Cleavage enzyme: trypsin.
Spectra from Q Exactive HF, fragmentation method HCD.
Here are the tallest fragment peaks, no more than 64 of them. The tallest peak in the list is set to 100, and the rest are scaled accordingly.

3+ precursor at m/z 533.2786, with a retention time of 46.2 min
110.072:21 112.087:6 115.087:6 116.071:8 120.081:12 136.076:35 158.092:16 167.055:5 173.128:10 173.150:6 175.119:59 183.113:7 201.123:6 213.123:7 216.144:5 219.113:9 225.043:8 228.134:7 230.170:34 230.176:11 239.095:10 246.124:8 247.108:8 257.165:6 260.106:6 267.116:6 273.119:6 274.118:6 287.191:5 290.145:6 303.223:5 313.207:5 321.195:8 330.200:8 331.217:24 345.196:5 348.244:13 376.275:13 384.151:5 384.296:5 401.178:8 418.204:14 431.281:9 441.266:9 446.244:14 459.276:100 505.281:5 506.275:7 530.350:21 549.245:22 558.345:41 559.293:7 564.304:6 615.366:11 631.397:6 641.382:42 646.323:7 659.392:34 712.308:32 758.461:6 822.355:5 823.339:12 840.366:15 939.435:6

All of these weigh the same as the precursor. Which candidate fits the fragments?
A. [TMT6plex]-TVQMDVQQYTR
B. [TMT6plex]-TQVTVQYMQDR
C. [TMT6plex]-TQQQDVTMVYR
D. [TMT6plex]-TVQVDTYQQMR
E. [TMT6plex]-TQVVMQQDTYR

Option: B; peptide: [TMT6plex]-TQVTVQYMQDR.

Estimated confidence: confident
Marked peaks:
112.087 → R-NH3 immonium
136.076 → Y immonium
158.092 → y1-NH3+
173.128 → internal VT-CO
175.119 → y1+
183.113 → internal VT-H2O
201.123 → internal VT
228.134 → internal QV
230.170 → whole tag
260.106 → internal MQ
273.119 → y2-NH3+
290.145 → y2+
303.223 → a1+
331.217 → b1+
401.178 → y3-NH3+
418.204 → y3+
431.281 → a2+
441.266 → b2-H2O+
459.276 → b2+
530.350 → a3+
549.245 → y4+
558.345 → b3+
631.397 → a4+
641.382 → b4-H2O+
659.392 → b4+
712.308 → y5+
758.461 → b5+
822.355 → y6-H2O+
823.339 → y6-NH3+
840.366 → y6+
939.435 → y7+